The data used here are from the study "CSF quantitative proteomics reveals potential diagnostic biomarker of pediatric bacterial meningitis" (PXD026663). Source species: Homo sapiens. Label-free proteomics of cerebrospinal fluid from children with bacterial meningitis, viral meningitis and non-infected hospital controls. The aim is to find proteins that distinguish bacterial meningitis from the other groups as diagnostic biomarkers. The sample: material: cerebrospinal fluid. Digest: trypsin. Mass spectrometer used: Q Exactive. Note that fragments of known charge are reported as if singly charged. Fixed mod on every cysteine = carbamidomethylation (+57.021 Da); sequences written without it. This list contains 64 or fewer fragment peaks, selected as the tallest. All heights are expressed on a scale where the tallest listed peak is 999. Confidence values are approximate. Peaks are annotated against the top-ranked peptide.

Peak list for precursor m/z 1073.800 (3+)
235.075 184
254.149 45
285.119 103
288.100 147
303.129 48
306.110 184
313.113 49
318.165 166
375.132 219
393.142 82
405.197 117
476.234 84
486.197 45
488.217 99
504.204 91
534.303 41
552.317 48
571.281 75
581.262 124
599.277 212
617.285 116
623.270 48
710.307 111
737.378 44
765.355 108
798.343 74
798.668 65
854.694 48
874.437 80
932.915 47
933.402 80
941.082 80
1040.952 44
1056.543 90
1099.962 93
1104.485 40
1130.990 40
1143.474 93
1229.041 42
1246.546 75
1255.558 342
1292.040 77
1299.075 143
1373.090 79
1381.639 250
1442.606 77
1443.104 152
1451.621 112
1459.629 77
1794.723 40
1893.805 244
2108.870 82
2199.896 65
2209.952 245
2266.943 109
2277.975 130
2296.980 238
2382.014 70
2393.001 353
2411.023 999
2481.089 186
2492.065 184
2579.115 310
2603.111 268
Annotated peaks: 318.17: y(3) +LGE; 405.20: y(4) +S; 476.23: y(5) +A; 623.27: y(6) +M[Oxidation]; 710.31: y(7) +S; 2603.11: y(24); 303.13: b(3) +SSQ; 504.20: b(6) +GGS; 617.29: b(7) +L; 1381.64: b(14); 932.92: b(18)^2; 1040.95: b(20)^2 +SE; 2209.95: b(21) +E; 2296.98: b(22) +S; 2411.02: b(23) +N; 1255.56: b(24)^2 +V; 1299.08: b(25)^2 +S; 1451.62: b(28)^2 +M[Oxidation]AS; 285.12: b(3)-H2O; 486.20: b(6)-H2O; 599.28: b(7)-H2O; 2393.00: b(23)-H2O; 2492.07: b(24)-H2O; 1246.55: b(24)-H2O^2; 2579.12: b(25)-H2O; 1442.61: b(28)-H2O^2; 1443.10: b(28)-NH3^2; 235.08: internal SM[Oxidation]; 288.10: internal SM[Oxidation]A-H2O; 306.11: internal SM[Oxidation]A; 393.14: internal SM[Oxidation]AS
Top candidate: SSQGGSLPSEEKGHPQEESEESNVSM[Oxidation]ASLGE
Confidence: highly likely
Mods: oxidation on M26
Chemical formula: C128H203N37O58S
Intensity explained: 66%
Bonds covered: 14 of 30
Organism: Homo sapiens
Neutral mass: 3218.378 Da
Specificity: one end was not made by the enzyme
Residues whose order the peaks leave open: S1-Q3, G4-S6, P8-H14, P15-E18, S19-E20, L29-E31